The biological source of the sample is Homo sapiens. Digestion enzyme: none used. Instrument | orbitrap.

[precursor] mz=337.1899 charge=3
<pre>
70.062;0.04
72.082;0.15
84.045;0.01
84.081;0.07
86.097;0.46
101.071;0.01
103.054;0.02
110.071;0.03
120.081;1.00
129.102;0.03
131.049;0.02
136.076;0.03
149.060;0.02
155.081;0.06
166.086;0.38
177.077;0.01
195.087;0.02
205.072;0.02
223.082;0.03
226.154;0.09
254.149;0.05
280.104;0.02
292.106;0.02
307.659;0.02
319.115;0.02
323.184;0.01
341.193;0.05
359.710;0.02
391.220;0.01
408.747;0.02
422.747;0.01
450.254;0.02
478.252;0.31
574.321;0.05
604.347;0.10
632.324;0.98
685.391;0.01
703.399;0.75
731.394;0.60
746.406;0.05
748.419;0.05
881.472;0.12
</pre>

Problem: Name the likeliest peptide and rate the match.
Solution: SPRHPGVIF, probability 0.99

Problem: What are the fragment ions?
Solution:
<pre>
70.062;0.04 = unassigned
72.082;0.15 = imm(V)
84.045;0.01 = unassigned
84.081;0.07 = unassigned
86.097;0.46 = imm(L/I)
101.071;0.01 = unassigned
103.054;0.02 = unassigned
110.071;0.03 = imm(H)
120.081;1.00 = imm(F)
129.102;0.03 = unassigned
131.049;0.02 = unassigned
136.076;0.03 = unassigned
149.060;0.02 = unassigned
155.081;0.06 = PG internal
166.086;0.38 = y1+
177.077;0.01 = unassigned
195.087;0.02 = unassigned
205.072;0.02 = unassigned
223.082;0.03 = unassigned
226.154;0.09 = unassigned
254.149;0.05 = PGV internal
280.104;0.02 = unassigned
292.106;0.02 = unassigned
307.659;0.02 = b6-H2O++
319.115;0.02 = unassigned
323.184;0.01 = b3-H2O+
341.193;0.05 = b3+
359.710;0.02 = unassigned
391.220;0.01 = PRH internal
408.747;0.02 = unassigned
422.747;0.01 = b8++
450.254;0.02 = a4+
478.252;0.31 = b4+
574.321;0.05 = unassigned
604.347;0.10 = unassigned
632.324;0.98 = b6+
685.391;0.01 = unassigned
703.399;0.75 = a7+
731.394;0.60 = b7+
746.406;0.05 = unassigned
748.419;0.05 = unassigned
881.472;0.12 = unassigned
</pre>

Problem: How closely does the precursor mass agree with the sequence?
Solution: Compared with the calculated m/z (337.1908), the error amounts to -2.6 ppm.

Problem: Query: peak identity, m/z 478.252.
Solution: The annotation at m/z 478.252 is b4+, which stands for the first 4 residues (SPRH), charge 1+.